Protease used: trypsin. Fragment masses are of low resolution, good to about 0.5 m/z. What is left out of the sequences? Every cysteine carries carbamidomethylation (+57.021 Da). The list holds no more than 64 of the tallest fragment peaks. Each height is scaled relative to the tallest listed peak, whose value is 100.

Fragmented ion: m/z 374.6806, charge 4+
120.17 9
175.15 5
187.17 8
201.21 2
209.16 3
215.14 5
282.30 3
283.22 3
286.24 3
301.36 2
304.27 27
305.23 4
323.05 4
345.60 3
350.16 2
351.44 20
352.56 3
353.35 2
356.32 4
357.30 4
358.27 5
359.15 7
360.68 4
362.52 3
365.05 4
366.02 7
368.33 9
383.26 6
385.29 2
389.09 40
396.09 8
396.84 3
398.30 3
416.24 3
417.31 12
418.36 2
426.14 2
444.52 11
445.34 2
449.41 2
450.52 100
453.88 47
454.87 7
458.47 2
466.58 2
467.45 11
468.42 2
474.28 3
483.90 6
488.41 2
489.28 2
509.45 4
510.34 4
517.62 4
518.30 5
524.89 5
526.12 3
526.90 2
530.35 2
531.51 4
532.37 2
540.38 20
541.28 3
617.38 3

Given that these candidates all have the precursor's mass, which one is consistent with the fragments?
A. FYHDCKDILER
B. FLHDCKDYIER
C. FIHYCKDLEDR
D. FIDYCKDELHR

A; FYHDCKDILER. The matched b and y ions number 18 for A, 9 for B, 6 for C and 2 for D.

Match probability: 99%
Ion assignments:
immonium F	120.17
y1+	175.15
y2+	304.27
y3+	417.31
y3+ 13C	418.36
y10+++	450.52
y7++	467.45
b8++	540.38